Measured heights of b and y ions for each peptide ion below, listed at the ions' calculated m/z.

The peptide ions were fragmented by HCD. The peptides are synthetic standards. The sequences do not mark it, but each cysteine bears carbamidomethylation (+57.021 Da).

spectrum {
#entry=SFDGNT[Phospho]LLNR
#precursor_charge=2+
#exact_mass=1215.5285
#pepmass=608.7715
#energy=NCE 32
1. 175.119 41.0 (y1)
2. 235.108 90.0 (b2)
3. 289.162 71.0 (y2)
4. 350.135 29.0 (b3)
5. 402.246 100.0 (y3)
6. 407.156 5.0 (b4)
7. 515.330 73.0 (y4)
8. 696.344 7.0 (y5)
9. 810.387 10.0 (y6)
10. 867.408 89.0 (y7)
11. 982.435 87.0 (y8)
}

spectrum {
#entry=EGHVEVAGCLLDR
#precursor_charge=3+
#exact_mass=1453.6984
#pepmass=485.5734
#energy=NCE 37
1. 175.119 69.0 (y1)
2. 187.071 2.0 (b2)
3. 212.103 1.0 (b4^2)
4. 290.146 30.0 (y2)
5. 324.130 42.0 (b3)
6. 338.676 5.0 (y5^2)
7. 403.230 100.0 (y3)
8. 423.199 31.0 (b4)
9. 516.314 89.0 (y4)
10. 552.241 66.0 (b5)
11. 651.310 41.0 (b6)
12. 676.345 25.0 (y5)
13. 722.347 13.0 (b7)
14. 733.366 54.0 (y6)
15. 779.368 12.0 (b8)
16. 804.403 12.0 (y7)
17. 903.472 1.0 (y8)
18. 939.399 6.0 (b9)
}

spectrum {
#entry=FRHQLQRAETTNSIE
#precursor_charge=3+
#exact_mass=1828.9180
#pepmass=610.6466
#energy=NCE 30
1. 148.060 36.0 (y1)
2. 261.145 10.0 (y2)
3. 304.177 2.0 (b2)
4. 583.812 4.0 (b9^2)
5. 634.336 5.0 (b10^2)
6. 684.860 16.0 (b11^2)
7. 741.882 45.0 (b12^2)
8. 763.882 2.0 (y13^2)
9. 785.398 100.0 (b13^2)
10. 841.932 27.0 (y14^2)
}